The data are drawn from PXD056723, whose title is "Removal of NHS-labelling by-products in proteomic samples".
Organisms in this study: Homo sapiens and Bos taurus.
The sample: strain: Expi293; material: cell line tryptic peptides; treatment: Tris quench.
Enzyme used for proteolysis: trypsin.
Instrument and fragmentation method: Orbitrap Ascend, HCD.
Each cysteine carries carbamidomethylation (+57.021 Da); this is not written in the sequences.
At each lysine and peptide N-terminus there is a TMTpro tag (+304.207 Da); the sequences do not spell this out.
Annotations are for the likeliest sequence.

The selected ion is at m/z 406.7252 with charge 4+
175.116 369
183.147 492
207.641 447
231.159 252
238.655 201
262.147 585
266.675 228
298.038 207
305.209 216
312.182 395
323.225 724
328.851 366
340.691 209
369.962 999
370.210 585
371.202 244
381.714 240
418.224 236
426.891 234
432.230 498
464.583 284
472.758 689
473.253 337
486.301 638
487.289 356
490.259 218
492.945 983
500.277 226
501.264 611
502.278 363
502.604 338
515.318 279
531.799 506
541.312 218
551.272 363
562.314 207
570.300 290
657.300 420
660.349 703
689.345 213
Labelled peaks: 486.301 is y4 | 312.182 is y5++ | 340.691 is y6++ | 231.159 is b1++ | 266.675 is b2++ | 472.758 is b6++ | 501.264 is b7++ | 432.230 is b9+++ | 464.583 is b10+++ | 502.278 is b11+++ | 515.318 is b2-NH3 | 305.209 is intact tag
First choice: RAPADEGHRPLT
Assignment confidence: secure, 99%
Other candidates: nothing close
Theoretical neutral mass: 1622.8813 Da
Precursor error: -5.9 ppm
Bonds covered: 8 of 11
Protein match: Small integral membrane protein 13 (SMIM13, P0DJ93)
Residues: 80-91
Protein's organism: Homo sapiens
Precursor neutral mass: 1622.872 Da